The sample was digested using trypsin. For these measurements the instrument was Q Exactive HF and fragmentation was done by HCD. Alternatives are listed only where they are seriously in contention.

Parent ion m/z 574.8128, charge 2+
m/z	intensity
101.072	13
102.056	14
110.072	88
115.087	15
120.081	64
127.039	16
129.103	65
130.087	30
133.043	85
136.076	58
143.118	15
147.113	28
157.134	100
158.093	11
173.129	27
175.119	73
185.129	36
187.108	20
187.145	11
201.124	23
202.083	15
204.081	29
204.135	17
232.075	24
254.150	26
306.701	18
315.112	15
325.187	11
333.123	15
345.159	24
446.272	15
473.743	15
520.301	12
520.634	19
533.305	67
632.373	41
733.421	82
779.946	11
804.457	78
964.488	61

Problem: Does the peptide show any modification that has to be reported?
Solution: Yes. Present: carbamidomethylation on C3.

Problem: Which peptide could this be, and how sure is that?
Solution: ALC[+57.0215]ATVSASLR
Reliability: high, 99%

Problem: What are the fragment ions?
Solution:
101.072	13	none
102.056	14	none
110.072	88	none
115.087	15	none
120.081	64	none
127.039	16	none
129.103	65	none
130.087	30	none
133.043	85	imm. C(cam)
136.076	58	none
143.118	15	none
147.113	28	none
157.134	100	a2
158.093	11	y1-NH3
173.129	27	int. TV-CO
175.119	73	y1
185.129	36	b2
187.108	20	int. VS
187.145	11	none
201.124	23	int. TV
202.083	15	none
204.081	29	int. C[+57.0215]A-CO
204.135	17	none
232.075	24	int. C[+57.0215]A
254.150	26	none
306.701	18	none
315.112	15	int. C[+57.0215]AT-H2O
325.187	11	none
333.123	15	int. C[+57.0215]AT
345.159	24	b3
446.272	15	y4
473.743	15	y9-H2O++
520.301	12	none
520.634	19	none
533.305	67	y5
632.373	41	y6
733.421	82	y7
779.946	11	none
804.457	78	y8
964.488	61	y9

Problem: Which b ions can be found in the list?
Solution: b2 and b3.

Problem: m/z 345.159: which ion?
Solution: The ion b3 accounts for m/z 345.159: the first 3 residues (ALC), charge 1+.